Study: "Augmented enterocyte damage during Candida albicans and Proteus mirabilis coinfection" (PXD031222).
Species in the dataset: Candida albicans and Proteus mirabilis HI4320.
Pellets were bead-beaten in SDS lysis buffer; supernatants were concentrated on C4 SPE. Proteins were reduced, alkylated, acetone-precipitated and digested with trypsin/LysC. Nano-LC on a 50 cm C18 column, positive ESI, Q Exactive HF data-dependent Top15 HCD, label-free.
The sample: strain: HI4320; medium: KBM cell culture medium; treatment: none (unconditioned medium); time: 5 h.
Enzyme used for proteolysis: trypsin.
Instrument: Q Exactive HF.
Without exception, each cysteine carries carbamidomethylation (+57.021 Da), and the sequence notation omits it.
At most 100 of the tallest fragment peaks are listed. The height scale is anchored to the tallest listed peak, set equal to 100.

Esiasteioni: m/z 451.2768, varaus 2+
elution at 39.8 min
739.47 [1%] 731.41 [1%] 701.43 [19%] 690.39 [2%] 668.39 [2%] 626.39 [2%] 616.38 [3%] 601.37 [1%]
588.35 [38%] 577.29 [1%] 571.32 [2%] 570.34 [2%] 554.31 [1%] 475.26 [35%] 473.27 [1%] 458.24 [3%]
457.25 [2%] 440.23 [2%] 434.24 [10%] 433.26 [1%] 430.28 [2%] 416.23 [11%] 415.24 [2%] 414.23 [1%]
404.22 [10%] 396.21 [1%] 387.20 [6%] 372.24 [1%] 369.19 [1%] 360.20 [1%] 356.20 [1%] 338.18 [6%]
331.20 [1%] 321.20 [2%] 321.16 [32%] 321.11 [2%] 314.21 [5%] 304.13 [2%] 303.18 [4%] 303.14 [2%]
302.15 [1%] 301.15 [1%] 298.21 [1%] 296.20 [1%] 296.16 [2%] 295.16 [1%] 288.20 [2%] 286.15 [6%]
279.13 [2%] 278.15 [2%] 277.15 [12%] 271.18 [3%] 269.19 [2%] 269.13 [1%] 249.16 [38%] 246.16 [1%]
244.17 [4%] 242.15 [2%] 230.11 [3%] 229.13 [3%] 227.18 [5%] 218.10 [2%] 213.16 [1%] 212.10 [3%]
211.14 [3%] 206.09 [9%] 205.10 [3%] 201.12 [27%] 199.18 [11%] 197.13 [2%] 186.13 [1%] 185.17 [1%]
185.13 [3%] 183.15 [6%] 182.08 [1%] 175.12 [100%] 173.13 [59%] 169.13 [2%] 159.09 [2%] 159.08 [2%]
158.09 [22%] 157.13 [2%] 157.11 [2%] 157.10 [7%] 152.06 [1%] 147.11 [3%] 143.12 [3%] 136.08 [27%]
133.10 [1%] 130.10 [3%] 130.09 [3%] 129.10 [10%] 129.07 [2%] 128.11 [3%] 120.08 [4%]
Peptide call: SLIIATGAR (prob. 99%)
Modified residues: none; Precursor mass error: -0.2 ppm; From protein: Alkyl hydroperoxide reductase subunit F (ahpF, B4ETU4); Position in protein: 317-325; Organism: Proteus mirabilis; Order not fixed by the main ion series: S1-L2
Fragment assignments:
m/z 129.07: int GA
m/z 157.11: y(1)-H2O
m/z 157.13: int IA-CO
m/z 158.09: y(1)-NH3
m/z 159.08: int TG
m/z 173.13: a(2)
m/z 175.12: y(1)
m/z 185.13: int IA
m/z 199.18: int LI-CO
m/z 201.12: b(2)
m/z 212.10: int ATG-H2O
m/z 227.18: int LI
m/z 229.13: y(2)-NH3
m/z 230.11: int ATG
m/z 246.16: y(2)
m/z 286.15: y(3)-NH3
m/z 296.20: b(3)-H2O
m/z 298.21: int IIA
m/z 301.15: int ATGA
m/z 303.18: y(3)
m/z 314.21: b(3)
m/z 387.20: y(4)-NH3
m/z 404.22: y(4)
m/z 457.25: y(5)-H2O
m/z 458.24: y(5)-NH3
m/z 475.26: y(5)
m/z 570.34: y(6)-H2O
m/z 571.32: y(6)-NH3
m/z 588.35: y(6)
m/z 701.43: y(7)